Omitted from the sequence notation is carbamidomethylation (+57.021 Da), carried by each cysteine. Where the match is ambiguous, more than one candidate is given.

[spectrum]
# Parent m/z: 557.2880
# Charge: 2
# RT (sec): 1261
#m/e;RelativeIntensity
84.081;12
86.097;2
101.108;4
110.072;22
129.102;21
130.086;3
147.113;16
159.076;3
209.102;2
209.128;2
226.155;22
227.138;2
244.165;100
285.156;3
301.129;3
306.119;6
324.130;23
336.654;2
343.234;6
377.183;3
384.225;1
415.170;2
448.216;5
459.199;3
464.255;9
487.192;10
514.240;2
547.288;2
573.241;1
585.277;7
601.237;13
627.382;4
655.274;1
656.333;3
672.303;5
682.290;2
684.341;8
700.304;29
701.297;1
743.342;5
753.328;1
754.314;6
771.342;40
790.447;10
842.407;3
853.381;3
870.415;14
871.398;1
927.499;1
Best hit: DAHYNVAVPK [0.99]
Mods: none
Molecular formula: C50H76N14O15
Theoretical neutral mass: 1112.5615 Da
Precursor error: -0.0 ppm
Matched intensity: 91%
Protein match: Uncharacterized protein (SMACR_05340, A0A8S8ZSR6)
Protein positions: 162-171
Species: Sordaria macrospora
Explained peaks: y1 at 147.113; y2 at 244.165; y3 at 343.234; y6 at 627.382; y7 at 790.447; y8 at 927.499; y8^2 at 464.255; b3 at 324.130; b4 at 487.192; b5 at 601.237; b6 at 700.304; b7 at 771.342; b8 at 870.415; y1-H2O at 129.102; y1-NH3 at 130.086; y2-H2O at 226.155; y2-NH3 at 227.138; b3-H2O at 306.119; b6-H2O at 682.290; b7-H2O at 753.328; b7-NH3 at 754.314; b8-NH3 at 853.381; a2 at 159.076; a4 at 459.199; a5 at 573.241; a7 at 743.342; internal AH at 209.102; internal NVA at 285.156; internal HY at 301.129; internal YNV at 377.183; internal NVAV at 384.225; internal HYN at 415.170; internal YNVA at 448.216; internal HYNV at 514.240; K-NH3 immonium at 84.081; K immonium at 101.108; H immonium at 110.072

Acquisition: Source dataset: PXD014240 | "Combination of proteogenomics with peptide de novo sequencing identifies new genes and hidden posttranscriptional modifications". This sample is of Sordaria macrospora origin. Sample conditions: strain: R19027 (wild type); genotype: wild type; genome: PRJNA391581; material: mycelium; time: 7 days; medium: BMM liquid medium; method: trypsin digestion, pH 8. The digest was prepared with trypsin.